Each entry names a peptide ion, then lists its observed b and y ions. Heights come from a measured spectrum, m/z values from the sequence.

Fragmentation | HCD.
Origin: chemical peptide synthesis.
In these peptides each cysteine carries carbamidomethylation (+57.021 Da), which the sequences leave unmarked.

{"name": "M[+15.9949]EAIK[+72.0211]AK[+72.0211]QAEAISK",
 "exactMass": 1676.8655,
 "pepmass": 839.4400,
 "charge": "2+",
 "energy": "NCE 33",
 "peaks": [[147.11, 0.251, "y1"], [234.14, 0.570, "y2"], [277.09, 0.640, "b2"], [347.23, 0.106, "y3"], [348.12, 1.000, "b3"], [418.27, 0.190, "y4"], [461.21, 0.132, "b4"], [547.31, 0.099, "y5"], [618.35, 0.165, "y6"], [661.32, 0.077, "b5"], [732.36, 0.061, "b6"], [746.40, 0.133, "y7"], [946.52, 0.238, "y8"], [1017.56, 0.525, "y9"], [1217.67, 0.353, "y10"], [1330.76, 0.186, "y11"], [1401.79, 0.072, "y12"]]}

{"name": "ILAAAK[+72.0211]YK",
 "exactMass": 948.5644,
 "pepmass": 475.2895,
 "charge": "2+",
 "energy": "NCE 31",
 "peaks": [[147.11, 0.076, "y1"], [227.18, 0.450, "b2"], [291.17, 0.003, "y4^2"], [298.21, 0.077, "b3"], [310.18, 0.125, "y2"], [418.75, 0.004, "y7^2"], [510.29, 0.120, "y3"], [581.33, 0.166, "y4"], [652.37, 0.245, "y5"], [723.40, 1.000, "y6"], [803.47, 0.001, "b7"], [836.49, 0.290, "y7"]]}

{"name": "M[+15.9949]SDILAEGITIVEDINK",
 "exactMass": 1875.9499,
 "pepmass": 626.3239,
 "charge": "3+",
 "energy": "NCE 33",
 "peaks": [[147.11, 0.064, "y1"], [235.07, 0.139, "b2"], [261.16, 0.338, "y2"], [350.10, 0.175, "b3"], [359.19, 0.025, "y6^2"], [374.24, 0.177, "y3"], [463.19, 0.294, "b4"], [466.26, 0.017, "y8^2"], [489.27, 0.268, "y4"], [576.27, 0.270, "b5"], [618.31, 0.431, "y5"], [647.31, 0.218, "b6"], [717.38, 1.000, "y6"], [776.35, 0.089, "b7"], [830.46, 0.407, "y7"], [833.37, 0.302, "b8"], [931.51, 0.573, "y8"], [946.46, 0.042, "b9"], [1047.50, 0.033, "b10"], [1101.61, 0.047, "y10"]]}

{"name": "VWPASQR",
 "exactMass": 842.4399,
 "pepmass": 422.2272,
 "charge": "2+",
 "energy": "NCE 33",
 "peaks": [[175.12, 0.385, "y1"], [279.65, 0.167, "y5^2"], [286.15, 0.069, "b2"], [303.18, 0.043, "y2"], [390.21, 0.083, "y3"], [461.25, 0.211, "y4"], [541.28, 0.076, "b5"], [558.30, 1.000, "y5"]]}

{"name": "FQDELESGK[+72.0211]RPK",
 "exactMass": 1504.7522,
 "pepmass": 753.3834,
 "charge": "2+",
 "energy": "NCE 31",
 "peaks": [[147.11, 0.498, "y1"], [244.17, 0.231, "y2"], [276.13, 0.800, "b2"], [372.72, 0.016, "y6^2"], [391.16, 0.527, "b3"], [400.27, 0.185, "y3"], [520.20, 0.137, "b4"], [615.82, 0.319, "y10^2"], [631.80, 0.134, "b10^2"], [633.29, 0.036, "b5"], [657.40, 0.168, "y5"], [679.85, 0.304, "y11^2"], [744.44, 1.000, "y6"], [762.33, 0.022, "b6"], [873.48, 0.685, "y7"], [986.56, 0.603, "y8"], [1115.61, 0.101, "y9"], [1230.63, 0.858, "y10"], [1262.60, 0.192, "b10"]]}

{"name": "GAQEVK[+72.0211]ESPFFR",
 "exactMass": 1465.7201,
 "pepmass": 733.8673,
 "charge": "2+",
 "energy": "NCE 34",
 "peaks": [[129.07, 0.216, "b2"], [175.12, 0.289, "y1"], [257.12, 0.222, "b3"], [322.19, 0.058, "y2"], [386.17, 0.258, "b4"], [469.26, 0.038, "y3"], [485.24, 0.060, "b5"], [541.29, 0.019, "y8^2"], [566.31, 0.348, "y4"], [653.34, 0.591, "y5"], [782.38, 0.623, "y6"], [982.50, 1.000, "y7"], [1081.57, 0.582, "y8"], [1210.61, 0.513, "y9"], [1338.67, 0.020, "y10"]]}

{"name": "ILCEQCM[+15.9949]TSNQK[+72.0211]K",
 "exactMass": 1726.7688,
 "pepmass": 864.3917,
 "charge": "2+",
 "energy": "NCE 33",
 "peaks": [[147.11, 0.511, "y1"], [227.18, 0.640, "b2"], [347.23, 1.000, "y2"], [589.33, 0.429, "y4"], [676.36, 0.621, "y5"], [777.41, 0.926, "y6"], [924.45, 0.489, "y7"]]}

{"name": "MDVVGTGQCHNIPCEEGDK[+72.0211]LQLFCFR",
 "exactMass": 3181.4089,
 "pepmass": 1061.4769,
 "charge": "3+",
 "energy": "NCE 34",
 "peaks": [[175.12, 0.353, "y1"], [247.07, 1.000, "b2"], [322.19, 0.133, "y2"], [346.14, 0.601, "b3"], [1355.68, 0.153, "y10"]]}

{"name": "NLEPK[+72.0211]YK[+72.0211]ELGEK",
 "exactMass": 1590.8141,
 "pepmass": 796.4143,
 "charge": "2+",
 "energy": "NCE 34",
 "peaks": [[147.11, 0.091, "y1"], [228.13, 0.550, "b2"], [276.16, 0.027, "y2"], [333.18, 0.128, "y3"], [357.18, 0.302, "b3"], [409.21, 0.161, "b6^2"], [446.26, 0.162, "y4"], [569.80, 0.043, "y8^2"], [575.30, 0.171, "y5"], [618.33, 0.527, "y9^2"], [775.42, 0.222, "y6"], [938.48, 0.357, "y7"], [1138.60, 0.131, "y8"], [1235.65, 1.000, "y9"], [1364.69, 0.136, "y10"]]}

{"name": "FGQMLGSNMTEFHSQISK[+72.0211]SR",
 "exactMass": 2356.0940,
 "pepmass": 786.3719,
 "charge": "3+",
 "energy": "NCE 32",
 "peaks": [[175.12, 0.534, "y1"], [205.10, 0.168, "b2"], [262.15, 0.104, "y2"], [333.16, 1.000, "b3"], [439.24, 0.027, "y7^2"], [462.27, 0.105, "y3"], [464.20, 0.117, "b4"], [507.77, 0.097, "y8^2"], [577.28, 0.042, "b5"], [581.30, 0.156, "y9^2"], [645.83, 0.121, "y10^2"], [662.38, 0.023, "y5"], [721.33, 0.043, "b7"], [761.87, 0.065, "y12^2"], [790.44, 0.119, "y6"], [818.89, 0.159, "y13^2"], [862.41, 0.086, "y14^2"], [877.47, 0.466, "y7"], [890.92, 0.840, "y15^2"], [947.46, 0.544, "y16^2"], [1012.98, 0.275, "y17^2"], [1014.53, 0.348, "y8"], [1067.46, 0.004, "b10"], [1161.60, 0.352, "y9"], [1290.64, 0.095, "y10"], [1391.69, 0.129, "y11"], [1522.73, 0.089, "y12"]]}

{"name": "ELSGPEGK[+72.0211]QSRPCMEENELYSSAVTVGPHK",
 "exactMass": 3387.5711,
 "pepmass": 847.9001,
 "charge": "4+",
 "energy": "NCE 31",
 "peaks": [[147.11, 0.226, "y1"], [243.13, 0.566, "b2"], [319.68, 0.018, "y6^2"], [330.17, 0.322, "b3"], [369.22, 0.077, "y7^2"], [381.22, 0.219, "y3"], [387.19, 0.030, "b4"], [404.74, 0.075, "y8^2"], [420.23, 0.072, "y12^3"], [438.25, 0.500, "y4"], [448.25, 0.059, "y9^2"], [484.24, 0.090, "b5"], [491.77, 0.246, "y10^2"], [537.31, 0.166, "y5"], [573.30, 0.171, "y11^2"], [638.36, 0.488, "y6"], [669.84, 0.067, "b12^2"], [684.31, 0.084, "y18^3"], [694.36, 0.077, "y13^2"], [737.43, 0.570, "y7"], [749.85, 0.064, "b13^2"], [751.39, 0.032, "y14^2"], [808.47, 0.323, "y8"], [815.37, 0.015, "b14^2"], [870.42, 0.021, "b8"], [879.89, 0.063, "b15^2"], [880.43, 0.088, "y16^2"], [895.50, 0.584, "y9"], [951.43, 0.011, "b25^3"], [982.53, 1.000, "y10"], [998.48, 0.329, "b9"], [1081.50, 0.093, "b29^3"], [1085.51, 0.068, "b10"], [1145.59, 0.400, "y11"], [1241.61, 0.010, "b11"], [1258.68, 0.175, "y12"], [1387.72, 0.029, "y13"], [1501.76, 0.047, "y14"]]}

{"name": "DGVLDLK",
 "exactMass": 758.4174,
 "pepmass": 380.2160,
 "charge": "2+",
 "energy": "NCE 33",
 "peaks": [[147.11, 0.598, "y1"], [173.06, 0.247, "b2"], [260.20, 1.000, "y2"], [272.12, 0.072, "b3"], [375.22, 0.416, "y3"], [385.21, 0.047, "b4"], [488.31, 0.593, "y4"], [587.38, 0.080, "y5"], [644.40, 0.058, "y6"]]}

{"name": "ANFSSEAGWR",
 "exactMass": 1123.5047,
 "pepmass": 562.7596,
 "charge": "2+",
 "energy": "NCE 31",
 "peaks": [[175.12, 0.284, "y1"], [186.09, 1.000, "b2"], [309.65, 0.011, "y5^2"], [333.16, 0.092, "b3"], [361.20, 0.030, "y2"], [418.22, 0.148, "y3"], [470.22, 0.252, "y8^2"], [489.26, 0.266, "y4"], [527.24, 0.030, "y9^2"], [618.30, 0.303, "y5"], [705.33, 0.562, "y6"], [707.30, 0.004, "b7"], [792.36, 0.954, "y7"], [939.43, 0.689, "y8"], [1053.47, 0.008, "y9"]]}